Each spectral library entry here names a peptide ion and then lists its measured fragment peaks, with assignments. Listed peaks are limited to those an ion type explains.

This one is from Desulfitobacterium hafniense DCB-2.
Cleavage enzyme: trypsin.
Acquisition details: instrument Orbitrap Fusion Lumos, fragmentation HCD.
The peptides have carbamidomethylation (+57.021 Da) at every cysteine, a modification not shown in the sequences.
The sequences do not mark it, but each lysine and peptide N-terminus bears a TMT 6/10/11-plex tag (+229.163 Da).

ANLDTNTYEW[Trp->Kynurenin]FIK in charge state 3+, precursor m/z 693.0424
120.081 126 immonium F
136.076 789 immonium Y
159.092 82 immonium W
198.088 99 int TN-H2O
216.099 83 int TN
230.171 377 whole tag
237.124 125 int TY-CO
265.119 118 int TY
293.114 108 int YE
301.208 102 b1
376.277 974 y1
415.252 325 b2
489.362 999 y2
500.342 127 a3
528.337 245 b3
559.804 111 y6²⁺
636.431 617 y3
643.364 843 b4
716.418 46 a5
726.401 107 b5-H2O
744.412 349 b5
809.479 85 y4-NH3
826.505 215 y4
830.460 72 a6
840.445 57 b6-H2O
858.455 525 b6
931.508 126 a7
937.537 56 y5-H2O
941.492 324 b7-H2O
955.548 162 y5
959.503 390 b7
1104.553 49 b8-H2O
1122.567 74 b8
1251.610 78 b9
ID confidence: 90%

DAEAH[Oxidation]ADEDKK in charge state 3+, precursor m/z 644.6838
110.072 64 immonium H
230.171 999 whole tag
345.198 402 b1
367.272 604 y2²⁺
376.277 302 y1
416.236 121 b2
424.785 72 y3²⁺
480.304 49 y4-H2O²⁺
489.307 336 y4²⁺
517.284 84 a3
545.279 278 b3
616.316 102 b4
639.013 75 precursor-NH3³⁺
650.355 64 y7-NH3²⁺
694.384 105 y8²⁺
733.534 97 y2
769.368 113 b5
778.884 51 b10²⁺
794.425 177 y10²⁺
794.926 204 y10²⁺ 13C
955.433 381 b7
1084.476 104 b8
1199.503 304 b9
ID confidence: 90%